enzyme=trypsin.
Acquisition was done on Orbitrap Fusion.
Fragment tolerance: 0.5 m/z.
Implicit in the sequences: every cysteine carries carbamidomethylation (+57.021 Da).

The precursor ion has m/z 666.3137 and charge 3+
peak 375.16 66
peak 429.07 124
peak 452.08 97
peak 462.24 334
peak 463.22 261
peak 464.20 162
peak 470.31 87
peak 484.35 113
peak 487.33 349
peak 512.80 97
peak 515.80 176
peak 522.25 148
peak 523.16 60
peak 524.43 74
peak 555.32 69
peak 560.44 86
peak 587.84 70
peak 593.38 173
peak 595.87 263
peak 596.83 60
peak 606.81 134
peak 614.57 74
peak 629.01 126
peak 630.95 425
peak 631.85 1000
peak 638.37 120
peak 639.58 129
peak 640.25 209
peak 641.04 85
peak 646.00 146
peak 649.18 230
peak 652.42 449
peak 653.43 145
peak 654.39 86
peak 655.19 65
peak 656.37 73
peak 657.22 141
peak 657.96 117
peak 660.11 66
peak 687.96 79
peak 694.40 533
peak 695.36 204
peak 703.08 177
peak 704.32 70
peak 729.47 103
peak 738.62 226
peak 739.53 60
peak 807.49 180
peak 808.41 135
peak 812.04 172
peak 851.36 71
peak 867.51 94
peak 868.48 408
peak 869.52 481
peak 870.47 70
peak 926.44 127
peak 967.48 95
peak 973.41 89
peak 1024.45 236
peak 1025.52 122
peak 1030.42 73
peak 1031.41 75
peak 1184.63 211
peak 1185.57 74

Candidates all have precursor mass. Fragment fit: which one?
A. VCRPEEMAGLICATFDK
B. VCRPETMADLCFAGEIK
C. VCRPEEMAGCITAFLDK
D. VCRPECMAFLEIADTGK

Candidate C, VCRPEEMAGCITAFLDK. Ion matches (b and y): 12 for A, 2 for B, 21 for C and 2 for D.

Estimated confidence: 0.99
Labelled peaks: {"y3": 375.16, "y4": 522.25, "y5": 593.38, "y6": 694.40, "y7": 807.49, "y8": 967.48, "y8++": 484.35, "y9": 1024.45, "y9++": 512.80, "y15++": 869.52, "b8": 973.41, "b8++": 487.33, "b9": 1030.42, "b9++": 515.80, "b10++": 595.87, "b11++": 652.42, "b12++": 703.08, "b13++": 738.62, "b14++": 812.04, "b15++": 868.48, "b13-H2O++": 729.47, "y4 M+1": 523.16, "y6 M+1": 695.36, "y9 M+1": 1025.52}